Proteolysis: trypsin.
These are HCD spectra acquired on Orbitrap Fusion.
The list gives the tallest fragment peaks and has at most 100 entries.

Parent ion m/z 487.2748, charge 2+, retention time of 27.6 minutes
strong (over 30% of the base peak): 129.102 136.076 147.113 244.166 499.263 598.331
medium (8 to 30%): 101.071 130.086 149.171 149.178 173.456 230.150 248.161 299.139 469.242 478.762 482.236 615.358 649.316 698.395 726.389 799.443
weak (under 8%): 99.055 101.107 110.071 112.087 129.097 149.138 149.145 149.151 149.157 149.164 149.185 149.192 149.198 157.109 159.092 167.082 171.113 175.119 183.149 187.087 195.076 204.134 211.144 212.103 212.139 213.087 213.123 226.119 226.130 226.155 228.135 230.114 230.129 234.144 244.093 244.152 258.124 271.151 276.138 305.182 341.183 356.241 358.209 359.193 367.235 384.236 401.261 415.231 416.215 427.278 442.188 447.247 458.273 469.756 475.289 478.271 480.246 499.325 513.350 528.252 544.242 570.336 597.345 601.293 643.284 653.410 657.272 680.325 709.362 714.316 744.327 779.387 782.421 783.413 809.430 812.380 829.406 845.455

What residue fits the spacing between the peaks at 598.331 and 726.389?
Taking the difference yields 128.058, in agreement with glutamine (Q), residue mass 128.059.

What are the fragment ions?
101.071 is Imm-Q, 101.107 is Imm-K, 112.087 is Imm-R-NH3, 129.102 is y1-H2O, 130.086 is y1-NH3, 147.113 is y1, 230.150 is y2-H2O, 248.161 is y2, 271.151 is b2, 356.241 is a3, 358.209 is y3-H2O, 359.193 is y3-NH3, 384.236 is b3, 475.289 is y4, 478.271 is precursor-H2O^2+, 478.762 is precursor-NH3^2+, 482.236 is b4-NH3, 499.263 is b4, 570.336 is a5, 598.331 is b5, 698.395 is a6, 709.362 is b6-NH3, 726.389 is b6, 809.430 is b7-H2O

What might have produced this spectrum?
* RNLDVQTK	confident

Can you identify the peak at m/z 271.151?
That's b2 at m/z 271.151, in other words the first 2 residues (RN), charge 1+.

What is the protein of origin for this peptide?
Complement resistance protein TraT (HMPREF0397_0203, D5RAG8), residues 31 to 38.

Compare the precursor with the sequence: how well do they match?
Referenced to the computed m/z of 487.2749, the error is -0.2 ppm.